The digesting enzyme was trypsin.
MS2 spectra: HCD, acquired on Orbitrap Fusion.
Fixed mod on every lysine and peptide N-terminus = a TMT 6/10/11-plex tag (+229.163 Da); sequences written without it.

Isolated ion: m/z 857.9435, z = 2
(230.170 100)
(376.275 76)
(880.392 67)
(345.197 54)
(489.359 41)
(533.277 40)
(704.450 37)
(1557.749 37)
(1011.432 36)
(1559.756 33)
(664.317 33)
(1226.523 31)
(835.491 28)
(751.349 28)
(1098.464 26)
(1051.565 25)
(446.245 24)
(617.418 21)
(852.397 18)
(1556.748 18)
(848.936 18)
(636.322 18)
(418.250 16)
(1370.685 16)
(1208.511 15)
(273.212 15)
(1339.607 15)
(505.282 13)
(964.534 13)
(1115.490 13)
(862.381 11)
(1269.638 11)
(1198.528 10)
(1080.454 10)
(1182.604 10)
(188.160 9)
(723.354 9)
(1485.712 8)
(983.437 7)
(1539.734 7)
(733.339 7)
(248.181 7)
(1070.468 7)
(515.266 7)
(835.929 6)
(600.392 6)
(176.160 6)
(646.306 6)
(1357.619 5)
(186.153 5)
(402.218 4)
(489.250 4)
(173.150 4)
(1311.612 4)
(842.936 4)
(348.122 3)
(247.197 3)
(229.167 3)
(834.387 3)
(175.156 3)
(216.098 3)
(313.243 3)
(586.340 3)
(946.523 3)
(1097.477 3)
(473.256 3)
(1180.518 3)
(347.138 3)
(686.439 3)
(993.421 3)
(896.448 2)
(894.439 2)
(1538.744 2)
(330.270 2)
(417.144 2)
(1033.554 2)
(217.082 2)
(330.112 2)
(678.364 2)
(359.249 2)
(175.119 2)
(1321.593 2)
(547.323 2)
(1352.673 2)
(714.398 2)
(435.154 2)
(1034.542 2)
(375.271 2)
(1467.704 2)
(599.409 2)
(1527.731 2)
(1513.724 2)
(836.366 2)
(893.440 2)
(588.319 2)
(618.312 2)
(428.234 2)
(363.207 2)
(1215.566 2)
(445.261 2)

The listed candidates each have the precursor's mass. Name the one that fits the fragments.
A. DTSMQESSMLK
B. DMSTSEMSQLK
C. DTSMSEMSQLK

C
Matching b and y ions: 12 for A, 17 for B and 21 for C.

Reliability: high, 99%
Peaks accounted for: y(1) 376.275, y(2) 489.359, y(3) 617.418, y(4) 704.450, y(5) 835.491, y(5)++ 418.250, y(6) 964.534, y(7) 1051.565, y(8) 1182.604, y(9) 1269.638, y(10) 1370.685, b(1) 345.197, b(2) 446.245, b(3) 533.277, b(4) 664.317, b(5) 751.349, b(6) 880.392, b(7) 1011.432, b(8) 1098.464, b(9) 1226.523, b(10) 1339.607, y(1)-NH3 359.249, y(3)-H2O 599.409, y(3)-NH3 600.392, y(4)-H2O 686.439, y(6)-H2O 946.523, y(7)-H2O 1033.554, y(7)-NH3 1034.542, y(10)-H2O 1352.673, b(2)-H2O 428.234, b(3)-H2O 515.266, b(4)-H2O 646.306, b(5)-H2O 733.339, b(6)-H2O 862.381, b(7)-H2O 993.421, b(8)-H2O 1080.454, b(9)-H2O 1208.511, b(10)-H2O 1321.593, a(3) 505.282, a(4) 636.322, a(5) 723.354, a(6) 852.397, a(7) 983.437, a(8) 1070.468, a(9) 1198.528, a(10) 1311.612, precursor-H2O++ 848.936, internal SQ 216.098, internal SE 217.082, internal MSE-H2O 330.112, internal MSQ 347.138, internal MSE 348.122, internal SMSE 435.154, cleaved tag 230.170